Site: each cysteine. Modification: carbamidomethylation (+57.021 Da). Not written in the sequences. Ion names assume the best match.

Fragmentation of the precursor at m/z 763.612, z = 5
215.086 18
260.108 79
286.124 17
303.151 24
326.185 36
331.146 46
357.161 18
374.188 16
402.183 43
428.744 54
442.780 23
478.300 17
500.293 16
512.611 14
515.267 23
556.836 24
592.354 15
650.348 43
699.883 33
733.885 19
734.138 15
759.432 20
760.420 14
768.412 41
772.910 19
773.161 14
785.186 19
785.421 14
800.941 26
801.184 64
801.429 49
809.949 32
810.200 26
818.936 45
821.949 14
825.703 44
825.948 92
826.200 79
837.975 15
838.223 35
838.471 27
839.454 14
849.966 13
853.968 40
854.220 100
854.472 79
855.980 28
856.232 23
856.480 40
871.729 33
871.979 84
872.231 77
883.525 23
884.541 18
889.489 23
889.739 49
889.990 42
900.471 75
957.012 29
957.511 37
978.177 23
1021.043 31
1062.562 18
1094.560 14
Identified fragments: y6+ 759.43 | y7+ 856.48 | y7++ 428.74 | y11++ 650.35 | y12++ 699.88 | y13++ 768.41 | y13+++ 512.61 | y14++ 818.94 | y15++ 900.47 | y16++ 957.01 | y17++ 1021.04 | y18++ 1094.56 | b3+ 260.11 | b4+ 331.15 | b5+ 402.18 | b6+ 515.27 | b9+ 883.53 | y7-NH3+ 839.45 | y18-CH4SO++ 1062.56 | a4+ 303.15 | a5+ 374.19 | y16++ isotope 957.51
Putative IDs:
#1 AGMAALVLRPPHALDLM(ox)QLYTHVSENLPPYARPR 90%
Modified residues: oxidation on M17; Monoisotopic mass: 3812.9971 Da; From protein: Long-chain fatty acid transport protein 3 (SLC27A3, Q5K4L6); Protein's organism: Homo sapiens; Neutral mass: 3813.024 Da; Residues whose order the peaks leave open: A1-M3, V7-R9, P10-L16, S24-L27, P29-R34

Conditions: Sampled organism(s): Homo sapiens. Enzymatic digestion was performed using trypsin. The method of fragmentation was HCD.